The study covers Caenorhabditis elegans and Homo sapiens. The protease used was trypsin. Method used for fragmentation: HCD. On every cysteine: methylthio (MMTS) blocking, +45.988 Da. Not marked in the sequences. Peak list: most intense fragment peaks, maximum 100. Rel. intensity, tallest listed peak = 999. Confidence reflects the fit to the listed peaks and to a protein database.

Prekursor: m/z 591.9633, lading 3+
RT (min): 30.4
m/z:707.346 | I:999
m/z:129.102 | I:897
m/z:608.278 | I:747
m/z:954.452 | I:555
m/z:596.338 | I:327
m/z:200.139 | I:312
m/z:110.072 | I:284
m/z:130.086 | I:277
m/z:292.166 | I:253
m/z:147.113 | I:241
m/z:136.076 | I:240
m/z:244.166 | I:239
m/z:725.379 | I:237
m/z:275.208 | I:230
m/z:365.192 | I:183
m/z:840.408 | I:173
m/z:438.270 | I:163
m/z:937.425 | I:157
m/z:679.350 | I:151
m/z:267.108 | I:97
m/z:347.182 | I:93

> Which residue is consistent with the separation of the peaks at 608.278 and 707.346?
Peak-to-peak difference 99.068; matches valine (V), residue mass 99.068.

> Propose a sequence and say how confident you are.
NIHENVLNDESAYKK
Certainty: 99%

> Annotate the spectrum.
b6 (707.346), y1-18 (129.102), b5 (608.278), y8 (954.452), y5 (596.338), a2 (200.139), imm. H (110.072), y1-17 (130.086), internal YK (292.166), y1 (147.113), imm. Y (136.076), y6 (725.379), y2 (275.208), b3 (365.192), y7 (840.408), y3 (438.270), y8-17 (937.425), a6 (679.350), internal HE (267.108), b3-18 (347.182)

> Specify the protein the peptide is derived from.
DUF19 domain-containing protein (CELE_F55B11.2, O17891, Caenorhabditis elegans), residues 144 to 158.

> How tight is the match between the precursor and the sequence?
The mass error is -0.7 ppm, as the calculated m/z is 591.9637.

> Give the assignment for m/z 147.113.
Peak m/z 147.113 -> y1: the last residue (K), charge 1+.

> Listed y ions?
y1, y2, y3, y5, y6, y7 and y8.